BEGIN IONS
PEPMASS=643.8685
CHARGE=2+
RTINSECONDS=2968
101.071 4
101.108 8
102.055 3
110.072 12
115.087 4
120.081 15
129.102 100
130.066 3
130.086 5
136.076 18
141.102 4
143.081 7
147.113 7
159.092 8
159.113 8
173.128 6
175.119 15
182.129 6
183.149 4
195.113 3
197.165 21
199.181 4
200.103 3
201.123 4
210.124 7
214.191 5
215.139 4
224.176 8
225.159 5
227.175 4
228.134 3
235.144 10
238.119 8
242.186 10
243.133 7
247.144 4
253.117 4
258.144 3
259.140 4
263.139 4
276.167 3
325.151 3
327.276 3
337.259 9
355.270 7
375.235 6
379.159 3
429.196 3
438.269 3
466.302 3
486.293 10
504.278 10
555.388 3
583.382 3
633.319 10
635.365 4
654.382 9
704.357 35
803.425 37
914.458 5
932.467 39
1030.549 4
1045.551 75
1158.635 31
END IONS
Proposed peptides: {"KLLEVAEEVTR": "99%"}
Calculated mass: 1285.7242 Da; Explained intensity: 54%; Bonds covered: 10 of 10; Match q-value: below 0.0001; Protein: RNA polymerase II transcriptional coactivator (Ssb-c31a, Q9VLR5)
Explained peaks:
101.108 → a(1)
102.055 → imm. E
173.128 → internal-VT-CO
175.119 → y(1)
199.181 → internal-LL-CO
201.123 → internal-VT
214.191 → a(2)
215.139 → internal-LE-CO
224.176 → b(2)-H2O
225.159 → b(2)-NH3
227.175 → internal-LL
242.186 → b(2)
243.133 → internal-LE
259.140 → y(2)-NH3
276.167 → y(2)
327.276 → a(3)
337.259 → b(3)-H2O
355.270 → b(3)
375.235 → y(3)
429.196 → internal-EVAE
466.302 → b(4)-H2O
504.278 → y(4)
555.388 → a(5)
583.382 → b(5)
633.319 → y(5)
704.357 → y(6)
803.425 → y(7)
914.458 → y(8)-H2O
932.467 → y(8)
1045.551 → y(9)
1158.635 → y(10)

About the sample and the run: Taxon: Drosophila melanogaster. Enzyme used for proteolysis: trypsin. Fragment spectra were generated by HCD and measured on Q Exactive.